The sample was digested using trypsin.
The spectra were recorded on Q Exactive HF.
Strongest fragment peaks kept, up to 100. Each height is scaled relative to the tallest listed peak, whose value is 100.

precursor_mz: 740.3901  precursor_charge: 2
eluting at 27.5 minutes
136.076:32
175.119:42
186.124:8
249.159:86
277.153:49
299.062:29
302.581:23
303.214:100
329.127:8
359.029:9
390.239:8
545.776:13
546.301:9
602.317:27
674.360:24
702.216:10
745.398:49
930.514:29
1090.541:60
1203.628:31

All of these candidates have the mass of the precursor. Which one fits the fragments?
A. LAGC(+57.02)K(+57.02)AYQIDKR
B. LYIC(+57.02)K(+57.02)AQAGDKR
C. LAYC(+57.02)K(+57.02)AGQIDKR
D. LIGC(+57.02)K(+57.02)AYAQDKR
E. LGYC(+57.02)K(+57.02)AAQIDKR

B (LYIC(+57.02)K(+57.02)AQAGDKR).

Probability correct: 90%
Annotated peaks:
303.214 → y2
249.159 → a2
1090.541 → y9
277.153 → b2
745.398 → y7
175.119 → y1
136.076 → imm Y
1203.628 → y10
930.514 → y8
602.317 → y10^2+
674.360 → y6
545.776 → y9^2+
546.301 → y5
390.239 → b3